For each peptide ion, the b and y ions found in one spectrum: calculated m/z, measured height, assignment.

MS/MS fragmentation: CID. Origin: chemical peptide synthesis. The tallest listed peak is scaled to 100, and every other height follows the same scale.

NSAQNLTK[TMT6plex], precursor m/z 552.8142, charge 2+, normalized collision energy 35
	202.082(7) b2
	273.119(7) b3
	376.276(37) y1
	401.178(9) b4
	416.758(9) y5 2+
	452.277(14) y6 2+
	477.323(100) y2
	495.793(6) y7 2+
	515.221(11) b5
	590.407(19) y3
	628.305(36) b6
	704.450(29) y4
	729.353(10) b7
	832.509(14) y5
	903.546(10) y6
	990.578(1) y7

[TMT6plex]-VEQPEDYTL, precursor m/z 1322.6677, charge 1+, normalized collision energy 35
	458.281(12) b2
	586.340(32) b3
	683.393(1) b4
	737.335(5) y6
	812.435(11) b5
	927.462(100) b6
	1090.525(31) b7
	1191.573(20) b8

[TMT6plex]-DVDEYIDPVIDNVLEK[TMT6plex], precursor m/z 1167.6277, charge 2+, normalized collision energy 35
	345.197(2) b1
	376.276(3) y1
	444.266(1) b2
	505.318(4) y2
	559.292(18) b3
	618.402(5) y3
	688.335(12) b4
	717.471(2) y4
	831.514(23) y5
	851.398(18) b5
	946.541(8) y6
	964.482(17) b6
	1059.625(5) y7
	1079.509(100) b7
	1255.746(88) y9
	1275.631(5) b9
	1370.773(15) y10
	1388.715(2) b10
	1483.857(4) y11
	1503.742(10) b11
	1646.920(5) y12
	1716.853(2) b13
	1775.963(5) y13
	1829.937(1) b14
	1890.990(1) y14
	1958.980(2) b15

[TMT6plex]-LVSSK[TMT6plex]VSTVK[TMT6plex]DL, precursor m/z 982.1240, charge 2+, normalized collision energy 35
	343.254(3) b1
	442.323(4) b2
	529.355(2) b3
	604.387(5) y3
	630.900(1) b8 2+
	674.434(1) y8 2+
	680.434(1) b9 2+
	703.455(3) y4
	717.950(2) y9 2+
	761.466(3) y10 2+
	804.503(2) y5
	811.000(5) y11 2+
	859.063(19) b10 2+
	891.535(9) y6
	916.577(100) b11 2+
	990.603(3) y7
	1072.713(7) b6
	1159.745(3) b7
	1260.793(2) b8
	1347.861(2) y8
	1359.861(4) b9
	1434.893(2) y9
	1521.925(6) y10
	1620.994(4) y11

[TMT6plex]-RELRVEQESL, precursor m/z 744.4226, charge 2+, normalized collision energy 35
	386.271(27) b1
	442.287(7) b5 2+
	476.235(3) y4
	487.269(4) y8 2+
	506.809(57) b6 2+
	515.314(27) b2
	570.838(18) b7 2+
	605.278(8) y5
	628.398(7) b3
	635.359(88) b8 2+
	678.875(100) b9 2+
	704.346(3) y6
	784.499(8) b4
	860.447(10) y7
	883.568(3) b5
	973.531(52) y8
	1012.610(7) b6
	1102.574(26) y9
	1269.711(1) b8

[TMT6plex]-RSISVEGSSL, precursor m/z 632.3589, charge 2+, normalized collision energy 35
	219.134(6) y2
	306.166(2) y3
	386.271(12) b1
	451.269(100) b6 2+
	473.303(8) b2
	479.780(23) b7 2+
	492.230(5) y5
	523.296(53) b8 2+
	566.812(57) b9 2+
	586.387(8) b3
	591.298(5) y6
	673.419(4) b4
	678.330(1) y7
	772.488(13) b5
	791.415(3) y8
	878.447(2) y9
	901.530(15) b6
	958.552(9) b7
	1045.584(9) b8
	1132.616(3) b9

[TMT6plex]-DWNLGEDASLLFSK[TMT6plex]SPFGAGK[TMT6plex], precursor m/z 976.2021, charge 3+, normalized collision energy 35
	345.197(12) b1
	376.276(21) y1
	433.297(14) y2
	504.334(3) y3
	531.276(10) b2
	561.356(17) y4
	625.387(10) y8 2+
	645.319(26) b3
	668.903(16) y9 2+
	708.424(9) y5
	742.437(24) y10 2+
	758.403(22) b4
	798.979(21) y11 2+
	805.477(71) y6
	815.425(12) b5
	855.521(16) y12 2+
	892.509(41) y7
	899.037(16) y13 2+
	934.556(100) y14 2+
	944.468(71) b6
	992.069(10) y15 2+
	1018.049(24) b14 2+
	1056.591(7) y16 2+
	1059.495(50) b7
	1061.565(66) b15 2+
	1085.101(19) y17 2+
	1110.091(3) b16 2+
	1130.532(10) b8
	1141.643(19) y18 2+
	1183.625(12) b17 2+
	1198.665(16) y19 2+
	1212.136(2) b18 2+
	1217.564(9) b9
	1247.655(19) b19 2+
	1249.767(9) y8
	1276.165(24) b20 2+
	1291.705(36) y20 2+
	1330.648(10) b10
	1336.799(22) y9
	1443.732(14) b11
	1483.867(14) y10
	1590.800(9) b12
	1596.951(5) y11
	1677.832(5) b13
	1710.035(3) y12
	1797.068(5) y13

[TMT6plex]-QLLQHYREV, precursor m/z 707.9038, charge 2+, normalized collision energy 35
	247.129(5) y2
	358.229(46) b1
	403.230(12) y3
	425.261(27) b5 2+
	471.313(45) b2
	472.751(7) y7 2+
	506.793(22) b6 2+
	529.293(5) y8 2+
	566.293(30) y4
	584.397(100) b3
	584.843(46) b7 2+
	649.364(97) b8 2+
	703.352(12) y5
	712.456(33) b4
	831.411(33) y6
	849.514(40) b5
	944.495(39) y7
	1012.578(12) b6
	1057.579(56) y8
	1168.679(7) b7

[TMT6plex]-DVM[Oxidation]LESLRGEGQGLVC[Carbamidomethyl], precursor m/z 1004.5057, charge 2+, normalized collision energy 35
	345.197(25) b1
	780.898(12) b12 2+
	833.428(75) b5
	865.951(100) b14 2+
	915.485(100) b15 2+
	975.468(25) y9
	1175.584(38) y11
	1304.626(12) y12
	1417.710(12) y13

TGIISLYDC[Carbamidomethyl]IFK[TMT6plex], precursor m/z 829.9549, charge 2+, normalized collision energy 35
	272.160(6) b3
	376.276(46) y1
	385.245(4) b4
	472.277(6) b5
	523.344(67) y2
	537.778(1) y6 2+
	585.361(11) b6
	594.320(2) y7 2+
	636.428(22) y3
	637.836(7) y8 2+
	694.378(41) y9 2+
	748.424(10) b7
	750.920(6) y10 2+
	779.431(3) y11 2+
	796.459(34) y4
	863.451(10) b8
	911.486(70) y5
	1023.482(9) b9
	1074.549(100) y6
	1136.566(16) b10
	1187.633(27) y7
	1274.665(46) y8
	1283.634(15) b11
	1387.749(4) y9
	1500.833(2) y10

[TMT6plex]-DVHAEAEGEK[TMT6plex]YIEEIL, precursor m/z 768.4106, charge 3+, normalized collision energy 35
	345.197(7) b1
	391.206(7) b5 2+
	426.724(7) b6 2+
	491.246(20) b7 2+
	519.756(7) b8 2+
	581.324(7) b3
	584.278(20) b9 2+
	844.438(47) b11 2+
	900.980(100) b12 2+
	965.502(47) b13 2+
	1030.023(80) b14 2+